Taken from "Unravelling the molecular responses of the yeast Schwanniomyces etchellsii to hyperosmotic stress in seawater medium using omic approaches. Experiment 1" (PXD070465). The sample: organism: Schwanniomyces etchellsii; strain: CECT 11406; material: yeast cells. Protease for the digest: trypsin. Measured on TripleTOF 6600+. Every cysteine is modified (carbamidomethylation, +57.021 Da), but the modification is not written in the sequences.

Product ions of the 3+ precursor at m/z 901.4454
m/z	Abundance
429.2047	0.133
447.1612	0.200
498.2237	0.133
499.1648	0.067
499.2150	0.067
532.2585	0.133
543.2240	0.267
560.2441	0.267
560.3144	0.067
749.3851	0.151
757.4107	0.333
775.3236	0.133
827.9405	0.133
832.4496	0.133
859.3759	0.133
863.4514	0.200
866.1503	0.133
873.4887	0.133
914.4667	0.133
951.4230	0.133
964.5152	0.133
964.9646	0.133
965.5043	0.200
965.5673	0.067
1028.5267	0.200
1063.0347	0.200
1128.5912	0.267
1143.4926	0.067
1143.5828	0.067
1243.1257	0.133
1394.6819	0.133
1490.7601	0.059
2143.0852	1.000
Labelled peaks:
447.1612,b4
532.2585,a5
543.2240,b5-NH3
560.2441,b5
757.4107,y6
827.9405,y14^2
859.3759,b8-NH3
863.4514,y15^2
964.5152,y17^2
965.5043,y8
1028.5267,y18^2
1063.0347,y19-H2O^2
1128.5912,y20^2
1394.6819,y12
1490.7601,y13-NH3
2143.0852,y19
ID: MSNNISQTTAFISDINHAPKEIDR
Reliability: fairly confident
PTMs: none; Elemental formula: C114H184N34O40S; Monoisotopic mass: 2701.3130 Da; Explained intensity: 67%; Bonds covered: 9 of 23; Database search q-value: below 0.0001; Observed mass: 2701.314 Da; Order not shown by the fragments: M1-N4, F11-I12, S13-N16, H17-A18, P19-R24